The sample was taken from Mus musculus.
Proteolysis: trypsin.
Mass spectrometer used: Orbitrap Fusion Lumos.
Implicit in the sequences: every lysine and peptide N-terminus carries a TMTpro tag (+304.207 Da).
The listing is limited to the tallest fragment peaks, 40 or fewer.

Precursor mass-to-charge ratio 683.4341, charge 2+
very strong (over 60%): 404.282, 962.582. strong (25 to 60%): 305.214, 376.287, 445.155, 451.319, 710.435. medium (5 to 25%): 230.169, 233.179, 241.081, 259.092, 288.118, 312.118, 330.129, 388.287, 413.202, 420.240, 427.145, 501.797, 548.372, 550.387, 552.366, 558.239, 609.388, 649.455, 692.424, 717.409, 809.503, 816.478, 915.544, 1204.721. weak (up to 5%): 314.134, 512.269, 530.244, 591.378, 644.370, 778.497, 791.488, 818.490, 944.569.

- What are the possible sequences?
  VPSEVVK
ID confidence: 0.95

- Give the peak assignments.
  451.319 y1 | 550.387 y2 | 649.455 y3 | 778.497 y4 | 962.582 y6 | 404.282 b1 | 717.409 b4 | 816.478 b5 | 915.544 b6 | 944.569 y6-H2O | 376.287 a1 | 314.134 internal PSE | 413.202 internal PSEV | 512.269 internal PSEVV | 305.214 whole tag

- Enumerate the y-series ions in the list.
  y1, y2, y3, y4 and y6.